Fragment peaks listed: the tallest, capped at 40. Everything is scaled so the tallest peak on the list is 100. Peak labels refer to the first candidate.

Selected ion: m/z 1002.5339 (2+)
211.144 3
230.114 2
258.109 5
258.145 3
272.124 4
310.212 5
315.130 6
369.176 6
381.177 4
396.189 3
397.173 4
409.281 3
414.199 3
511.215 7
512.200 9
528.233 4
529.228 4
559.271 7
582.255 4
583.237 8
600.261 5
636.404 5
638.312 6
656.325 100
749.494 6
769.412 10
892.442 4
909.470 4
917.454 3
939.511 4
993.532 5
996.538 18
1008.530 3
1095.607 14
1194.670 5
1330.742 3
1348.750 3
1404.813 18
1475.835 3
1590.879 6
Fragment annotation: 559.271 is y(5) | 656.325 is y(6) +P | 769.412 is y(7) +I | 939.511 is y(9) +GI | 996.538 is y(10) +G | 1095.607 is y(11) +V | 1194.670 is y(12) +V | 1404.813 is y(14) +PL | 1590.879 is y(16) +DA | 258.109 is b(2) +QE | 315.130 is b(3) +G | 414.199 is b(4) +V | 529.228 is b(5) +D | 600.261 is b(6) +A | 909.470 is b(9) +PLV | 1008.530 is b(10) +V | 1348.750 is b(14) | 258.145 is y(2)-H2O | 638.312 is y(6)-H2O | 396.189 is b(4)-H2O | 397.173 is b(4)-NH3 | 511.215 is b(5)-H2O | 512.200 is b(5)-NH3 | 582.255 is b(6)-H2O | 583.237 is b(6)-NH3 | 892.442 is b(9)-NH3 | 1330.742 is b(14)-H2O | 230.114 is a(2) | 993.532 is prec-H2O 2+ | 211.144 is internal-PL | 272.124 is internal-GVD | 310.212 is internal-PLV | 381.177 is internal-PPAD | 409.281 is internal-PLVV
Assignment: QEGVDAPLVVGGIIPPADEK (secure)
Chemical formula: C89H146N22O30; Calculated mass: 2003.0575 Da; Precursor error: -2.1 ppm; Share of listed intensity explained: 91%; Bonds covered: 12 of 19; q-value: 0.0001; Protein: Protein meaA (EHO51_15485, A0A3G8M8C1); Stretches of unproven order: Q1-E2, P7-L8, G12-I13, P16-K20

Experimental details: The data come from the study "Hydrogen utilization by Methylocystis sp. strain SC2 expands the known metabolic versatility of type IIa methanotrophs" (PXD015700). Derived from Methylocystis hydrogenophila. Conditions of this sample: strain: SC2; material: cells. Peptides were generated by digestion with trypsin. Instrument of acquisition: Q Exactive.